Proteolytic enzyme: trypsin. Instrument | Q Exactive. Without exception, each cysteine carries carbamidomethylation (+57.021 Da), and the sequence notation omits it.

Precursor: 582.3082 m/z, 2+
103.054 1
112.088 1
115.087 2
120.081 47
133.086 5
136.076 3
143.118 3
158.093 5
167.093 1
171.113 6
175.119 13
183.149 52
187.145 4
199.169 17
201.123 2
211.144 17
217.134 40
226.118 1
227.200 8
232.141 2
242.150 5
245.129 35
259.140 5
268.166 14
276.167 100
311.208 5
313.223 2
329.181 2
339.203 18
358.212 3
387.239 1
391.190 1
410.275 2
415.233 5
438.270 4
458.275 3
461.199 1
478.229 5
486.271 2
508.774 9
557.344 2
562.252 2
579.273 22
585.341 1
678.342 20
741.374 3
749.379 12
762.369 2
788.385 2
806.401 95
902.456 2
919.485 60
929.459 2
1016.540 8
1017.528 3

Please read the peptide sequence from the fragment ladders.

Neutral mass 1162.602 Da (precursor m/z 582.3082, 2+).

Reading the y ions from the C-terminus, with water plus a proton (19.018) as the start:
y1 175.119: +156.101 = R
y2 276.167: +101.048 = T
y3 391.190: +115.023 = D
y4 478.229: +87.039 = S
y5 579.273: +101.044 = T
y6 678.342: +99.069 = V
y7 749.379: +71.037 = A
y8 806.401: +57.022 = G
y9 919.485: +113.084 = L/I
y10 1016.540: +97.055 = P
Gap between the last y ion and the whole peptide (MH+): 147.07 = F

b series read N-terminus first; origin at a proton (1.007):
b2 245.129: +244.122 = a mass that would fit F + P, or L/I + M
b3 358.212: +113.083 = L/I
b4 415.233: +57.021 = G
b5 486.271: +71.038 = A
b6 585.341: +99.070 = V

FPLGAVTSDTR, calculated mass 1162.598 Da, is the peptide that was matched. The mass differences alone cannot distinguish L from I.

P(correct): 0.99
Explained peaks:
ion	m/z
R-NH3 immonium	112.088
F immonium	120.081
internal-LG-CO	143.118
y1-NH3	158.093
internal-LG	171.113
y1	175.119
internal-PL-CO	183.149
internal-VT	201.123
internal-PL	211.144
a2	217.134
internal-LGA	242.150
b2	245.129
y2-NH3	259.140
internal-PLG	268.166
y2	276.167
internal-GAVT	329.181
internal-PLGA	339.203
b3	358.212
a4	387.239
y3	391.190
b4	415.233
internal-PLGAV	438.270
a5	458.275
y4-NH3	461.199
y4	478.229
b5	486.271
y10++	508.774
a6	557.344
y5-NH3	562.252
y5	579.273
b6	585.341
y6	678.342
y7	749.379
y8-H2O	788.385
y8	806.401
y9-NH3	902.456
y9	919.485
y10	1016.540